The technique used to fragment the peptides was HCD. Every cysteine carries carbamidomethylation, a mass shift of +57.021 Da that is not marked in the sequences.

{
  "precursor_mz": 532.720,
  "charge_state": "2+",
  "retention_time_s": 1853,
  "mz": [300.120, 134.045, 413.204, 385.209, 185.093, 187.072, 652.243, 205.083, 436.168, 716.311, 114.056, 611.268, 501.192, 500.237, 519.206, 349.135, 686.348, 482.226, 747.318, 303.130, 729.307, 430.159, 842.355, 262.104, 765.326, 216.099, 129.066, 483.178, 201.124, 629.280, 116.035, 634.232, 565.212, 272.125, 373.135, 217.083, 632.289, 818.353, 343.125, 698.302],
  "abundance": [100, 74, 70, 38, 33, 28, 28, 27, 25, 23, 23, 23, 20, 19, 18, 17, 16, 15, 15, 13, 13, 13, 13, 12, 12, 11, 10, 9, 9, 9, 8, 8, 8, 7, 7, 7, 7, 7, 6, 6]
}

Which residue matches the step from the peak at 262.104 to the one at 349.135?
They sit 87.031 apart, and that matches serine (S) (residue mass 87.032).

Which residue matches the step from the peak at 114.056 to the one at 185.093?
A difference of 71.037 is observed; it matches alanine (A), residue mass 71.037.

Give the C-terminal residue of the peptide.
Aspartate (D)

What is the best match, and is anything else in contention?
1. [Acetyl]-AADISESSGAD (confidence 90%)

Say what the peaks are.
{"114.056": "b1", "116.035": "y1-H2O", "129.066": "int GA", "134.045": "y1", "185.093": "b2", "187.072": "y2-H2O", "201.124": "int IS", "205.083": "y2", "216.099": "int SGA", "217.083": "int SE", "262.104": "y3", "272.125": "a3", "300.120": "b3", "303.130": "int SSGA", "349.135": "y4", "385.209": "a4", "413.204": "b4", "436.168": "y5", "482.226": "b5-H2O", "500.237": "b5", "565.212": "y6", "611.268": "b6-H2O", "629.280": "b6", "634.232": "y7-H2O", "652.243": "y7", "698.302": "b7-H2O", "716.311": "b7", "747.318": "y8-H2O", "765.326": "y8", "842.355": "b9-H2O"}

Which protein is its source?
Density-regulated protein (DENR, O43583), residues 2 to 12.